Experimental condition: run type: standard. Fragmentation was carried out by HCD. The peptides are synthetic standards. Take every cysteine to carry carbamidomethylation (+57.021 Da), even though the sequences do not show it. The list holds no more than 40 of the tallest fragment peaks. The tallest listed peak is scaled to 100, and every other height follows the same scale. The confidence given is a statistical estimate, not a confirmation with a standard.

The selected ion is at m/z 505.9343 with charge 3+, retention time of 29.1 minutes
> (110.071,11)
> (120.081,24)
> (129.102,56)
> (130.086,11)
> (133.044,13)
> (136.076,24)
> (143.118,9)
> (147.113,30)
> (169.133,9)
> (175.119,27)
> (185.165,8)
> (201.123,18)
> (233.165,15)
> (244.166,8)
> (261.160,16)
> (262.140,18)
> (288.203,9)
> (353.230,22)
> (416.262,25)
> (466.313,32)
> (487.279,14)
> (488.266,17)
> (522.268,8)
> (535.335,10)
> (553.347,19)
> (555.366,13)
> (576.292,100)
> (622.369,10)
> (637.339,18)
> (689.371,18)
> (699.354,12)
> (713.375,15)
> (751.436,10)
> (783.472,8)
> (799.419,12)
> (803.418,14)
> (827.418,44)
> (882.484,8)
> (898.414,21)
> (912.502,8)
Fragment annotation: 175.119 = y1 | 288.203 = y2 | 416.262 = y3 | 576.292 = y4 | 689.371 = y5 | 803.418 = y6 | 353.230 = b3 | 466.313 = b4 | 553.347 = b5 | 713.375 = b6 | 827.418 = b7 | 535.335 = b5-H2O | 799.419 = a7 | 201.123 = internal IS | 133.044 = Imm-C(cam)
Best hit: RPVISCNICQIR
How sure: secure, 99%
Modified residues: only the fixed ones; Elemental formula: C62H110N22O18S2; Calculated mass: 1514.7810 Da; Mass error: +0.1 ppm; Matched intensity: 49%; Bond coverage: 9 of 11; Precursor neutral mass: 1514.781 Da; Residues the ladder does not order: R1-V3